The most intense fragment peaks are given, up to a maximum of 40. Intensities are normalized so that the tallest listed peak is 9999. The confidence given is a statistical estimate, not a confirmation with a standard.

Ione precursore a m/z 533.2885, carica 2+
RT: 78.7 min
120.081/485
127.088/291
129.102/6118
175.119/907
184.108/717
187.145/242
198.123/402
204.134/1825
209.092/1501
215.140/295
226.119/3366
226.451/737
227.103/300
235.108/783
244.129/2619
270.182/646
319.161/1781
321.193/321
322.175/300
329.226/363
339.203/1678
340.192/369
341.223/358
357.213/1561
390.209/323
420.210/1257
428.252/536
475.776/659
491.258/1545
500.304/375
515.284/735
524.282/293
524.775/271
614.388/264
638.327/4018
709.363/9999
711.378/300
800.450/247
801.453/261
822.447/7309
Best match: DKLAFTQSR - 0.99
Elemental formula: C46H76N14O15; Calculated mass: 1064.5615 Da; Explained intensity: 64%; Backbone bonds with an ion: 7 of 8; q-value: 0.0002; Organism: Homo sapiens; Measured neutral mass: 1064.562 Da; Order not shown by the fragments: Q7-S8
Peak identities:
709.36	y6
822.45	y7
638.33	y5
226.12	b2-H2O
244.13	b2
339.20	b3-H2O
357.21	b3
491.26	y4
175.12	y1
475.78	y8++
428.25	b4
120.08	immonium F
390.21	y3
227.10	b2-NH3
524.28	p-H2O++
524.78	p-NH3++

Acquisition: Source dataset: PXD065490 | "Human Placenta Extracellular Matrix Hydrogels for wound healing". In terms of species, the sample is from Homo sapiens. Sample details: material: decellularized placental extracellular matrix. The proteins underwent trypsin digestion. The instrument used was Orbitrap Exploris 480.